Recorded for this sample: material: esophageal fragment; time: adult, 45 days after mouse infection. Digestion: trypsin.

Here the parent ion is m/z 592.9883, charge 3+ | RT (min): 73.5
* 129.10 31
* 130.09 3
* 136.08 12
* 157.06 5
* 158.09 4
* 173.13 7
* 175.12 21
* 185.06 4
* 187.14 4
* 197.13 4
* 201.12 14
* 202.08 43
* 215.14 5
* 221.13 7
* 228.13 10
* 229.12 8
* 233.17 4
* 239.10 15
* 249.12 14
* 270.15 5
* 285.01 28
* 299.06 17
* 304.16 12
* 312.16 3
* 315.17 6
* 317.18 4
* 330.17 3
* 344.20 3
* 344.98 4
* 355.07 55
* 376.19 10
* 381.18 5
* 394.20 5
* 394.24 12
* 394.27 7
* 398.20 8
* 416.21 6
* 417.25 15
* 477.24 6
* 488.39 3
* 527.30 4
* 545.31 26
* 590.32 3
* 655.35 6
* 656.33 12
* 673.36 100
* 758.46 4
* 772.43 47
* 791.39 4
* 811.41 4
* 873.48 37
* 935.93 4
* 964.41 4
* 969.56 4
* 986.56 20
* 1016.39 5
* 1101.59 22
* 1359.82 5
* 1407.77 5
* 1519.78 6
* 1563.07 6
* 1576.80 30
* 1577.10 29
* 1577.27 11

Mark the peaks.
175.12 -> y1 +R, 304.16 -> y2 +E, 417.25 -> y3 +I, 545.31 -> y4 +Q, 673.36 -> y5 +Q, 772.43 -> y6 +V, 873.48 -> y7 +T, 986.56 -> y8 +L, 1101.59 -> y9 +D, 202.08 -> b2 +SN, 315.17 -> b3 +L, 416.21 -> b4 +T, 791.39 -> b7 +FLD, 158.09 -> y1-NH3, 527.30 -> y4-H2O, 655.35 -> y5-H2O, 656.33 -> y5-NH3, 185.06 -> b2-NH3, 398.20 -> b4-H2O, 173.13 -> internal TV-CO, 187.14 -> internal LT-CO, 197.13 -> internal LT-H2O, 201.12 -> internal TV, 215.14 -> internal LT, 221.13 -> internal TF-CO, 228.13 -> internal NL, 229.12 -> internal LD, 249.12 -> internal TF, 312.16 -> internal DLT-H2O, 330.17 -> internal DLT, 376.19 -> internal FLD, 477.24 -> internal TFLD

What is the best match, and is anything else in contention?
  SNLTFLDLTVQQIER (0.99)

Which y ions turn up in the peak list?
y1, y2, y3, y4, y5, y6, y7, y8 and y9.

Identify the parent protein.
UTP--glucose-1-phosphate uridylyltransferase (A0A3Q0KM39), residues 125 to 139.

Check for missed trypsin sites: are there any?
No site was missed.

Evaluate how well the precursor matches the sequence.
With a calculated m/z of 592.9879, the error comes to +0.7 ppm.